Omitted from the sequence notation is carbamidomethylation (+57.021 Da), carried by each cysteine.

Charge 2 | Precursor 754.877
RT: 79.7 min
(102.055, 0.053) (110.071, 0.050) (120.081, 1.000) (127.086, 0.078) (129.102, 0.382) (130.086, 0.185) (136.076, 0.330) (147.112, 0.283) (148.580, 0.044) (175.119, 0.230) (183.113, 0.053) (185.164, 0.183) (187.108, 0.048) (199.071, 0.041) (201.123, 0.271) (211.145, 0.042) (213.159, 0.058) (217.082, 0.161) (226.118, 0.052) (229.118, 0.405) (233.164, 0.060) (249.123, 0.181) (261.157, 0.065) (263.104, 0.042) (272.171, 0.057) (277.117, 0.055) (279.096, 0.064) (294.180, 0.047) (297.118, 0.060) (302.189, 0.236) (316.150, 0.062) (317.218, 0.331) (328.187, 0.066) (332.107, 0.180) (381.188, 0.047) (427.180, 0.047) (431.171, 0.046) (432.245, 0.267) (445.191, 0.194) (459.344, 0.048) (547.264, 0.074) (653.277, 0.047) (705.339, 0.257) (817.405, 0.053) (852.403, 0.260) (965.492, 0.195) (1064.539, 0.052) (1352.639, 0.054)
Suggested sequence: LDTDVLFGTDN(deam)GLK - 99%
PTMs: deamidation on N11
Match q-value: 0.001
Source protein: 2-phosphoglycolate phosphatase (PGP, B7S3Q2)
Position in protein: 258-271
Taxon: Phaeodactylum tricornutum
Observed mass: 1507.739 Da
Order not shown by the fragments: L1-D2, T3-D4, G8-D10, G12-L13
Fragment annotation: y1 +K at 147.112, y3 +GL at 317.218, y4 +N(deam) at 432.245, y7 +GTD at 705.339, y8 +F at 852.403, y9 +L at 965.492, b2 +LD at 229.118, b4 +TD at 445.191, y1-H2O at 129.102, y1-NH3 at 130.086, b4-H2O at 427.180, a2 at 201.123, VL-CO internal at 185.164, DT-H2O internal at 199.071, VL internal at 213.159, DT internal at 217.082, LF-CO internal at 233.164, LF internal at 261.157, TDV internal at 316.150, DVL internal at 328.187, DTD internal at 332.107, immonium F at 120.081

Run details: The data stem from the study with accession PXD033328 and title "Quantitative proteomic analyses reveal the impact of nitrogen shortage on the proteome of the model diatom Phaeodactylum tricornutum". Origin (species): Phaeodactylum tricornutum. Experimental condition: strain: Pt1 CCMP2561; material: cells; time: 7 days. Proteins were digested with trypsin. Acquisition: HCD on Q Exactive HF.